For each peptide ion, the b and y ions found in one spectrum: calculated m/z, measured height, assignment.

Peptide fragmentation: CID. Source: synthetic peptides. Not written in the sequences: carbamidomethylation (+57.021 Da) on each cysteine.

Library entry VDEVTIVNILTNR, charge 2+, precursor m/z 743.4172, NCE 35
215.103  3 [b2]
289.162  9 [y2]
344.145  14 [b3]
390.210  57 [y3]
415.248  4 [y7++]
443.214  16 [b4]
471.790  1 [y8++]
503.294  45 [y4]
544.261  8 [b5]
571.848  3 [y10++]
616.378  13 [y5]
636.370  9 [y11++]
657.345  36 [b6]
693.883  10 [y12++]
730.421  57 [y6]
756.414  9 [b7]
829.489  100 [y7]
870.457  7 [b8]
942.573  33 [y8]
983.541  31 [b9]
1043.621  54 [y9]
1096.625  49 [b10]
1142.689  5 [y10]
1197.672  8 [b11]
1271.732  2 [y11]
1311.715  3 [b12]

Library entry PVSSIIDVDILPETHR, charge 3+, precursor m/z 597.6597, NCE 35
197.128  4 [b2]
284.160  2 [b3]
312.178  1 [y2]
320.164  17 [y5++]
371.193  1 [b4]
376.706  5 [y6++]
413.226  3 [y3]
433.248  3 [y7++]
484.277  5 [b5]
490.762  2 [y8++]
540.296  5 [y9++]
542.268  3 [y4]
639.321  69 [y5]
654.351  14 [y11++]
710.893  5 [y12++]
712.388  6 [b7]
752.405  13 [y6]
754.409  7 [y13++]
797.925  100 [y14++]
811.456  2 [b8]
847.460  5 [y15++]
865.489  3 [y7]
926.483  22 [b9]
980.516  3 [y8]
1039.567  15 [b10]
1152.651  2 [b11]

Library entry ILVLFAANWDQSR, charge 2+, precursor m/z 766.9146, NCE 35
227.175  10 [b2]
262.151  13 [y2]
326.244  26 [b3]
390.210  19 [y3]
439.328  19 [b4]
474.220  6 [y8++]
505.237  74 [y4]
586.396  32 [b5]
604.296  19 [y10++]
653.831  32 [y11++]
657.433  68 [b6]
691.316  52 [y5]
710.373  10 [y12++]
728.471  58 [b7]
805.359  94 [y6]
842.513  29 [b8]
876.396  100 [y7]
947.433  94 [y8]
1028.593  45 [b9]
1094.501  77 [y9]
1143.620  19 [b10]
1207.585  32 [y10]
1271.678  19 [b11]
1306.654  13 [y11]
1358.710  13 [b12]